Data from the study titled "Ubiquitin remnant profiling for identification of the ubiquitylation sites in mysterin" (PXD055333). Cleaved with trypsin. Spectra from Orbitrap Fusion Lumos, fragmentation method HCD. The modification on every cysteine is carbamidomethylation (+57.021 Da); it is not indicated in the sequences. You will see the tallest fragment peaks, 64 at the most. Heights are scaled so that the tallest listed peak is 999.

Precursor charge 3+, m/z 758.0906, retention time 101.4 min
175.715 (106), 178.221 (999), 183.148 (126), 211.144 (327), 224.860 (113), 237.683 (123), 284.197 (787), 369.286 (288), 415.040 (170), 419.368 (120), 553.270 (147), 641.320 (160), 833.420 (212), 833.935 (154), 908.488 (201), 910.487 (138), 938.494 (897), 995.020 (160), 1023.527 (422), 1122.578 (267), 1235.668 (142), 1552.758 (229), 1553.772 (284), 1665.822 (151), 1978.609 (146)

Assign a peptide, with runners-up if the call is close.
LGLIPLISDDIVDK[+114.0429]LQYSR
Confidence: confident, 99%

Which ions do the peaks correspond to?
938.494,y15++
284.197,b3
1023.527,y7
211.144,IP internal
1553.772,y12 M+1
1122.578,y8
1552.758,y12
833.420,y13++
908.488,y6
995.020,y16++
1665.822,y13
553.270,y4
1235.668,y9
183.148,IP-CO internal